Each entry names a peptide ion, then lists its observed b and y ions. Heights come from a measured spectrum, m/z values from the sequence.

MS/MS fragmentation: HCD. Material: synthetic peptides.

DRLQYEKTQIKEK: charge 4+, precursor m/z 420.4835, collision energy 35
1) 147.11[250] "y1"
2) 257.14[62] "b4^2+"
3) 259.17[12] "y4^2+"
4) 272.14[999] "b2"
5) 276.16[325] "y2"
6) 292.18[12] "y7^3+"
7) 373.72[125] "y6^2+"
8) 385.22[762] "b3"
9) 389.55[37] "y9^3+"
10) 404.25[425] "y3"
11) 437.77[337] "y7^2+"
12) 502.29[175] "y8^2+"
13) 511.61[25] "b12^3+"
14) 513.28[787] "b4"
15) 517.33[200] "y4"
16) 517.77[75] "b8^2+"
17) 521.97[12] "y12^3+"
18) 581.80[50] "b9^2+"
19) 583.82[250] "y9^2+"
20) 638.34[12] "b10^2+"
21) 645.39[112] "y5"
22) 676.34[150] "b5"
23) 746.44[375] "y6"
24) 805.38[112] "b6"
25) 874.54[100] "y7"
26) 933.48[12] "b7"
27) 1003.58[37] "y8"

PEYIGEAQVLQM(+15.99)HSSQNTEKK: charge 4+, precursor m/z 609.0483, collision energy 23
1) 227.10[100] "b2"
2) 275.21[50] "y2"
3) 390.17[100] "b3"
4) 445.21[50] "y11^3+"
5) 482.91[150] "y12^3+"
6) 503.25[150] "b4"
7) 515.93[150] "y13^3+"
8) 558.61[100] "y14^3+"
9) 560.27[75] "b5"
10) 582.29[150] "y15^3+"
11) 603.28[150] "y10^2+"
12) 644.31[50] "y17^3+"
13) 667.31[325] "y11^2+"
14) 682.01[25] "y18^3+"
15) 689.31[425] "b6"
16) 723.85[999] "y12^2+"
17) 736.36[75] "y19^3+"
18) 760.35[125] "b7"
19) 773.39[699] "y13^2+"
20) 837.42[175] "y14^2+"
21) 872.94[50] "y15^2+"
22) 888.41[200] "b8"
23) 965.97[50] "y17^2+"
24) 987.48[75] "b9"

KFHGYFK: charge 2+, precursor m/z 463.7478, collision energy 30
1) 147.11[699] "y1"
2) 276.17[250] "b2"
3) 294.18[283] "y2"
4) 326.17[383] "y5^2+"
5) 390.70[133] "b6^2+"
6) 399.70[166] "y6^2+"
7) 413.23[100] "b3"
8) 457.24[183] "y3"
9) 470.25[50] "b4"
10) 514.27[632] "y4"
11) 633.31[316] "b5"
12) 651.32[999] "y5"
13) 780.38[400] "b6"
14) 798.39[982] "y6"

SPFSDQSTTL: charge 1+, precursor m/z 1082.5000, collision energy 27
1) 185.09[140] "b2"
2) 233.15[30] "y2"
3) 332.16[350] "b3"
4) 334.20[30] "y3"
5) 419.19[220] "b4"
6) 421.23[30] "y4"
7) 534.22[609] "b5"
8) 549.29[130] "y5"
9) 662.28[999] "b6"
10) 664.31[40] "y6"
11) 749.31[579] "b7"
12) 751.35[90] "y7"
13) 850.36[300] "b8"
14) 951.41[260] "b9"
15) 995.47[150] "y9"

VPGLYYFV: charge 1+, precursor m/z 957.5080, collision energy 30
1) 197.13[350] "b2"
2) 254.15[679] "b3"
3) 265.15[539] "y2"
4) 367.23[879] "b4"
5) 530.30[999] "b5"
6) 693.36[569] "b6"
7) 840.43[400] "b7"
8) 858.44[829] "y7"

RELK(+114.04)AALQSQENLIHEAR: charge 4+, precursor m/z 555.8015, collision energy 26
1) 246.16[70] "y2"
2) 256.63[100] "y4^2+"
3) 321.19[80] "b4^2+"
4) 356.71[120] "b5^2+"
5) 375.20[80] "y3"
6) 392.23[280] "b6^2+"
7) 399.24[100] "b3"
8) 426.74[60] "y7^2+"
9) 442.22[50] "y11^3+"
10) 448.77[270] "b7^2+"
11) 479.92[80] "y12^3+"
12) 491.26[60] "y8^2+"
13) 512.26[400] "y4"
14) 512.80[210] "b8^2+"
15) 598.80[999] "y10^2+"
16) 620.34[100] "b10^2+"
17) 625.34[150] "y5"
18) 641.37[140] "b4"
19) 662.83[659] "y11^2+"
20) 684.87[60] "b11^2+"
21) 712.41[150] "b5"
22) 719.38[470] "y12^2+"
23) 741.89[140] "b12^2+"
24) 754.89[260] "y13^2+"
25) 783.45[240] "b6"
26) 790.41[140] "y14^2+"
27) 798.43[130] "b13^2+"
28) 852.47[40] "y7"
29) 896.53[140] "b7"
30) 981.51[60] "y8"
31) 1196.60[50] "y10"